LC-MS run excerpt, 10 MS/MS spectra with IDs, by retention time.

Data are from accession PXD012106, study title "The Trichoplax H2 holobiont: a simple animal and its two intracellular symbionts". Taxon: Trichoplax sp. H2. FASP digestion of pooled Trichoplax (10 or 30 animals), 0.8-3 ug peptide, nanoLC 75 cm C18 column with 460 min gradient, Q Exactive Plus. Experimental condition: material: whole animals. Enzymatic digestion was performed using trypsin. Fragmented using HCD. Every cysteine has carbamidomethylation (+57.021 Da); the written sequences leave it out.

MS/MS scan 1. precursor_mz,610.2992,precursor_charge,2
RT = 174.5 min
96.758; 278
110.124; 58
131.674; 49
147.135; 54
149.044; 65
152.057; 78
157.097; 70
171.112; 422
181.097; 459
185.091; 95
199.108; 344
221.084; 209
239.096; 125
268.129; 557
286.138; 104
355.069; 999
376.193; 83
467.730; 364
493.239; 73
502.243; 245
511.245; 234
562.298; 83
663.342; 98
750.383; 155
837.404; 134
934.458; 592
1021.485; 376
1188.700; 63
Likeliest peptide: PTSPSSTSVGSGR, very high, 99%
Error: -0.2 ppm | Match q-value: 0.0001 | From protein: Protein transport protein Sec61 subunit beta (TRIADDRAFT_35611, B3RRE1)
Fragment assignments:
96.758; 278 "?"
110.124; 58 "?"
131.674; 49 "?"
147.135; 54 "?"
149.044; 65 "?"
152.057; 78 "?"
157.097; 70 "int(VG)"
171.112; 422 "a2"
181.097; 459 "b2-H2O"
185.091; 95 "int(SP)"
199.108; 344 "b2"
221.084; 209 "?"
239.096; 125 "?"
268.129; 557 "b3-H2O"
286.138; 104 "b3"
355.069; 999 "?"
376.193; 83 "y4"
467.730; 364 "y10²⁺"
493.239; 73 "?"
502.243; 245 "y11-H2O²⁺"
511.245; 234 "y11²⁺"
562.298; 83 "y6"
663.342; 98 "y7"
750.383; 155 "y8"
837.404; 134 "y9"
934.458; 592 "y10"
1021.485; 376 "y11"
1188.700; 63 "?"

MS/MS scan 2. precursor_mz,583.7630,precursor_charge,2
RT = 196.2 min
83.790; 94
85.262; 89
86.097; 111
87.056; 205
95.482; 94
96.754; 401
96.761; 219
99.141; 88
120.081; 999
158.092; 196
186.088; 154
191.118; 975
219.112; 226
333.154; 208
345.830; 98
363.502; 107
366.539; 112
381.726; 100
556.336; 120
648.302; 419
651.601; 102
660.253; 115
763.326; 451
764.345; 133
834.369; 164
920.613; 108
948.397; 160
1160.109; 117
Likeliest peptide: AFNADGSQNSR, high, 90%
Error: +0.2 ppm | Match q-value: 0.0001 | From protein: Uncharacterized protein (TRIADDRAFT_62513, B3SE08)
Fragment assignments:
83.790; 94 "?"
85.262; 89 "?"
86.097; 111 "?"
87.056; 205 "Imm-N"
95.482; 94 "?"
96.754; 401 "?"
96.761; 219 "?"
99.141; 88 "?"
120.081; 999 "Imm-F"
158.092; 196 "y1-NH3"
186.088; 154 "int(NA)"
191.118; 975 "a2"
219.112; 226 "b2"
333.154; 208 "b3"
345.830; 98 "?"
363.502; 107 "?"
366.539; 112 "?"
381.726; 100 "?"
556.336; 120 "?"
648.302; 419 "y6"
651.601; 102 "?"
660.253; 115 "?"
763.326; 451 "y7"
764.345; 133 "?"
834.369; 164 "y8"
920.613; 108 "?"
948.397; 160 "y9"
1160.109; 117 "?"

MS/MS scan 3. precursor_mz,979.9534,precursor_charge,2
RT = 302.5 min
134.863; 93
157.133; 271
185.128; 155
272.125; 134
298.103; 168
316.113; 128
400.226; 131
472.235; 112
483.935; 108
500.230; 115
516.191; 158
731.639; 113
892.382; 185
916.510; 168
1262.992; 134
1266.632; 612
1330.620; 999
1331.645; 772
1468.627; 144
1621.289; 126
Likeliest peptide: AIEDAEPVELSEEM[+15.9949]GAPR, high, 90%
Error: -0.8 ppm | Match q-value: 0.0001 | From protein: Uncharacterized protein (TRIADDRAFT_63428, B3SAR2)
Fragment assignments:
134.863; 93 "?"
157.133; 271 "a2"
185.128; 155 "b2"
272.125; 134 "?"
298.103; 168 "int(EDA-H2O)"
316.113; 128 "int(EDA)"
400.226; 131 "y4"
472.235; 112 "a5"
483.935; 108 "?"
500.230; 115 "b5"
516.191; 158 "?"
731.639; 113 "?"
892.382; 185 "y8"
916.510; 168 "?"
1262.992; 134 "?"
1266.632; 612 "?"
1330.620; 999 "y12"
1331.645; 772 "?"
1468.627; 144 "?"
1621.289; 126 "?"

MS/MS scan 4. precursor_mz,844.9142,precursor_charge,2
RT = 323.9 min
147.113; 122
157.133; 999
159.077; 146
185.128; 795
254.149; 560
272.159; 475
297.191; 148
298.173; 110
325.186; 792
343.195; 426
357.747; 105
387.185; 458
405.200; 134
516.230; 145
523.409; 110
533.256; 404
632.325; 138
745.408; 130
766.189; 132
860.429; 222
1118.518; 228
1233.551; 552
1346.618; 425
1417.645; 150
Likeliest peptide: ALSALDEEDLVQEEK, very high, 99%
Error: -0.8 ppm | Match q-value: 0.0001 | From protein: U5 small nuclear ribonucleoprotein 200 kDa helicase (TRIADDRAFT_51100, B3SBW2)
Fragment assignments:
147.113; 122 "y1"
157.133; 999 "a2"
159.077; 146 "int(SA)"
185.128; 795 "b2"
254.149; 560 "b3-H2O"
272.159; 475 "b3"
297.191; 148 "?"
298.173; 110 "?"
325.186; 792 "b4-H2O"
343.195; 426 "b4"
357.747; 105 "?"
387.185; 458 "y3-H2O"
405.200; 134 "y3"
516.230; 145 "y4-NH3"
523.409; 110 "?"
533.256; 404 "y4"
632.325; 138 "y5"
745.408; 130 "y6"
766.189; 132 "?"
860.429; 222 "y7"
1118.518; 228 "y9"
1233.551; 552 "y10"
1346.618; 425 "y11"
1417.645; 150 "y12"

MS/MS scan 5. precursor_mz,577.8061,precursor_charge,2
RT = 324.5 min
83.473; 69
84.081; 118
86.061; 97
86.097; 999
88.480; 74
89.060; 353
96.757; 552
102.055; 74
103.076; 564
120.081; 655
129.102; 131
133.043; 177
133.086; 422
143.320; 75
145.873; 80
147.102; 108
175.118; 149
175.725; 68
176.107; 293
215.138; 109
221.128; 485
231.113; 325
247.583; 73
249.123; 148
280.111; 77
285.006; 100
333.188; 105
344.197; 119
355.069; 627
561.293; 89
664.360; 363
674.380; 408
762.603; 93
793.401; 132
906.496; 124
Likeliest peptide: FTLESTTSLR, high, 90%
Error: -0.2 ppm | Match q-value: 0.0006 | From protein: Amine oxidase domain-containing protein (TRIADDRAFT_22982, B3RSB6)
Fragment assignments:
83.473; 69 "?"
84.081; 118 "?"
86.061; 97 "?"
86.097; 999 "Imm-L/I"
88.480; 74 "?"
89.060; 353 "?"
96.757; 552 "?"
102.055; 74 "Imm-E"
103.076; 564 "?"
120.081; 655 "Imm-F"
129.102; 131 "?"
133.043; 177 "?"
133.086; 422 "?"
143.320; 75 "?"
145.873; 80 "?"
147.102; 108 "?"
175.118; 149 "y1"
175.725; 68 "?"
176.107; 293 "?"
215.138; 109 "int(TL)"
221.128; 485 "a2"
231.113; 325 "b2-H2O"
247.583; 73 "?"
249.123; 148 "b2"
280.111; 77 "?"
285.006; 100 "?"
333.188; 105 "?"
344.197; 119 "b3-H2O"
355.069; 627 "?"
561.293; 89 "?"
664.360; 363 "y6"
674.380; 408 "?"
762.603; 93 "?"
793.401; 132 "y7"
906.496; 124 "?"

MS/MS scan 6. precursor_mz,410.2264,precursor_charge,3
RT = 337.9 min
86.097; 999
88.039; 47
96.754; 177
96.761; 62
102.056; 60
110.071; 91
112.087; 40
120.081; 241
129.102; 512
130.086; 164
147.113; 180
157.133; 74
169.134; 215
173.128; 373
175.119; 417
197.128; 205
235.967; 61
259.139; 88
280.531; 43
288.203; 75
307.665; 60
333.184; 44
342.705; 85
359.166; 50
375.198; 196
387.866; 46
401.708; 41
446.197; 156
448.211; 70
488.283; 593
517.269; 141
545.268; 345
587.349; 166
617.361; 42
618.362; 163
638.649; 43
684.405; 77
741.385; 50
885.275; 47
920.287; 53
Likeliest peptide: SRDSVPVLAER, very high, 99%
Error: +0.2 ppm | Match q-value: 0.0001 | From protein: S-(hydroxymethyl)glutathione dehydrogenase (TRIADDRAFT_55892, B3RW57)
Fragment assignments:
86.097; 999 "Imm-L/I"
88.039; 47 "Imm-D"
96.754; 177 "?"
96.761; 62 "?"
102.056; 60 "Imm-E"
110.071; 91 "?"
112.087; 40 "Imm-R-NH3"
120.081; 241 "?"
129.102; 512 "?"
130.086; 164 "?"
147.113; 180 "?"
157.133; 74 "?"
169.134; 215 "int(VP-CO)"
173.128; 373 "?"
175.119; 417 "y1"
197.128; 205 "int(VP)"
235.967; 61 "?"
259.139; 88 "?"
280.531; 43 "?"
288.203; 75 "?"
307.665; 60 "?"
333.184; 44 "?"
342.705; 85 "y6²⁺"
359.166; 50 "b3"
375.198; 196 "y3"
387.866; 46 "?"
401.708; 41 "?"
446.197; 156 "b4"
448.211; 70 "?"
488.283; 593 "y4"
517.269; 141 "a5"
545.268; 345 "b5"
587.349; 166 "y5"
617.361; 42 "?"
618.362; 163 "?"
638.649; 43 "?"
684.405; 77 "y6"
741.385; 50 "b7"
885.275; 47 "?"
920.287; 53 "?"

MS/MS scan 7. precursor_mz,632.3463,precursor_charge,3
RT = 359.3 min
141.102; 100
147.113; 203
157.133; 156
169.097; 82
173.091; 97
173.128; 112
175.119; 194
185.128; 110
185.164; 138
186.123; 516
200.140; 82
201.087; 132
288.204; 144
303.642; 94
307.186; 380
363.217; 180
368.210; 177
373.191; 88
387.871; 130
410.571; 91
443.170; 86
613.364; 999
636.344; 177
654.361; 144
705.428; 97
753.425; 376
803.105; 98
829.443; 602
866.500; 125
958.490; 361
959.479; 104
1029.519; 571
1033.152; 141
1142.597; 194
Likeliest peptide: APKGAQTVIAESEPEVLR, very high, 99%
Error: +0.6 ppm | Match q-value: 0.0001 | From protein: Large ribosomal subunit protein eL21 (TRIADDRAFT_37276, B3RMF8)
Fragment assignments:
141.102; 100 "a2"
147.113; 203 "?"
157.133; 156 "int(IA-CO)"
169.097; 82 "b2"
173.091; 97 "int(AE-CO)"
173.128; 112 "?"
175.119; 194 "y1"
185.128; 110 "int(IA)"
185.164; 138 "?"
186.123; 516 "int(KG)"
200.140; 82 "?"
201.087; 132 "int(AE)"
288.204; 144 "y2"
303.642; 94 "?"
307.186; 380 "y5²⁺"
363.217; 180 "?"
368.210; 177 "b8-H2O²⁺"
373.191; 88 "?"
387.871; 130 "?"
410.571; 91 "?"
443.170; 86 "?"
613.364; 999 "y5"
636.344; 177 "b7-H2O"
654.361; 144 "b7"
705.428; 97 "?"
753.425; 376 "b8"
803.105; 98 "?"
829.443; 602 "y7"
866.500; 125 "b9"
958.490; 361 "y8"
959.479; 104 "?"
1029.519; 571 "y9"
1033.152; 141 "?"
1142.597; 194 "y10"

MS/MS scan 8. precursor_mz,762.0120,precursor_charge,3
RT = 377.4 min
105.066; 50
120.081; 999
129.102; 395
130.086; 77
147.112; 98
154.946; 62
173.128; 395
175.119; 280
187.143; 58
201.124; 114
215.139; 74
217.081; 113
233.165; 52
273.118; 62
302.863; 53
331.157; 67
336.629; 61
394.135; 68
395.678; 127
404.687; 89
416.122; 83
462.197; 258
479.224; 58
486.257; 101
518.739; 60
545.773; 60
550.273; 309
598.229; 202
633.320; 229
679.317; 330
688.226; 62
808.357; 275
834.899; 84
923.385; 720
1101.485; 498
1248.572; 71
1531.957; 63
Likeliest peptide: [-17.0265]-QSGCSIKIEDFIDEESCKR, very high, 99%
Error: -0.3 ppm | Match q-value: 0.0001 | From protein: K Homology domain-containing protein (TRIADDRAFT_64399, B3SCJ7)
Fragment assignments:
105.066; 50 "?"
120.081; 999 "Imm-F"
129.102; 395 "?"
130.086; 77 "?"
147.112; 98 "?"
154.946; 62 "?"
173.128; 395 "int(SI-CO)"
175.119; 280 "y1"
187.143; 58 "?"
201.124; 114 "int(SI)"
215.139; 74 "?"
217.081; 113 "int(ES)"
233.165; 52 "?"
273.118; 62 "?"
302.863; 53 "?"
331.157; 67 "y5-H2O²⁺"
336.629; 61 "?"
394.135; 68 "?"
395.678; 127 "y6-H2O²⁺"
404.687; 89 "y6²⁺"
416.122; 83 "b4"
462.197; 258 "y7²⁺"
479.224; 58 "?"
486.257; 101 "int(KIED)"
518.739; 60 "y8²⁺"
545.773; 60 "?"
550.273; 309 "y4"
598.229; 202 "b6-H2O"
633.320; 229 "?"
679.317; 330 "y5"
688.226; 62 "?"
808.357; 275 "y6"
834.899; 84 "y13²⁺"
923.385; 720 "y7"
1101.485; 498 "b10"
1248.572; 71 "?"
1531.957; 63 "?"

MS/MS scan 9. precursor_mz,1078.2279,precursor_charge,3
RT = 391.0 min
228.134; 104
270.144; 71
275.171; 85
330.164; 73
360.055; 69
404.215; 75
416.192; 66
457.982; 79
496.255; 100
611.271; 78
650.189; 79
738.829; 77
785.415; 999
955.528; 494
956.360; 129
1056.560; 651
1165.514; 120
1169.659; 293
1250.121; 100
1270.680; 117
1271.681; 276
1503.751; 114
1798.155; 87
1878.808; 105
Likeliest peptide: NLPNGGAVDDNDPIKTDIITITGLPANVEGAK, high, 90%
Error: -0.1 ppm | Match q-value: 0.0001 | From protein: K Homology domain-containing protein (TRIADDRAFT_26766, B3S083)
Fragment assignments:
228.134; 104 "b2"
270.144; 71 "?"
275.171; 85 "y3"
330.164; 73 "int(TDI)"
360.055; 69 "?"
404.215; 75 "y4"
416.192; 66 "?"
457.982; 79 "?"
496.255; 100 "b5"
611.271; 78 "?"
650.189; 79 "?"
738.829; 77 "?"
785.415; 999 "y8"
955.528; 494 "y10"
956.360; 129 "?"
1056.560; 651 "y11"
1165.514; 120 "?"
1169.659; 293 "y12"
1250.121; 100 "?"
1270.680; 117 "y13"
1271.681; 276 "?"
1503.751; 114 "?"
1798.155; 87 "?"
1878.808; 105 "?"

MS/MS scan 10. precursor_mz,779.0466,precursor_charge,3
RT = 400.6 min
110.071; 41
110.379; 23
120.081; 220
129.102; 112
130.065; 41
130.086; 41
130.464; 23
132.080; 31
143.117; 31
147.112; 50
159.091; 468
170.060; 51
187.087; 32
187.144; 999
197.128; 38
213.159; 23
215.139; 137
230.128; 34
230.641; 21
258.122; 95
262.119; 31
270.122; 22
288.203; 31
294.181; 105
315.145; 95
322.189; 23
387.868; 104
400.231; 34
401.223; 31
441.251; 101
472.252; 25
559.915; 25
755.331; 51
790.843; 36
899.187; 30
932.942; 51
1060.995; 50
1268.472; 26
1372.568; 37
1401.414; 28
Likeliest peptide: TIWAGILAHDNIEDETDFFK, high, 90%
Error: +0.5 ppm | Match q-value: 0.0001 | From protein: 10-formyltetrahydrofolate dehydrogenase (TRIADDRAFT_37496, B3RUH8)
Fragment assignments:
110.071; 41 "Imm-H"
110.379; 23 "?"
120.081; 220 "Imm-F"
129.102; 112 "y1-H2O"
130.065; 41 "?"
130.086; 41 "y1-NH3"
130.464; 23 "?"
132.080; 31 "?"
143.117; 31 "?"
147.112; 50 "y1"
159.091; 468 "Imm-W"
170.060; 51 "?"
187.087; 32 "?"
187.144; 999 "a2"
197.128; 38 "b2-H2O"
213.159; 23 "?"
215.139; 137 "b2"
230.128; 34 "int(WA-CO)"
230.641; 21 "?"
258.122; 95 "int(WA)"
262.119; 31 "?"
270.122; 22 "?"
288.203; 31 "?"
294.181; 105 "y2"
315.145; 95 "int(WAG)"
322.189; 23 "int(LAH)"
387.868; 104 "?"
400.231; 34 "?"
401.223; 31 "b3"
441.251; 101 "y3"
472.252; 25 "b4"
559.915; 25 "?"
755.331; 51 "y12²⁺"
790.843; 36 "y13²⁺"
899.187; 30 "?"
932.942; 51 "?"
1060.995; 50 "y18²⁺"
1268.472; 26 "?"
1372.568; 37 "y11"
1401.414; 28 "?"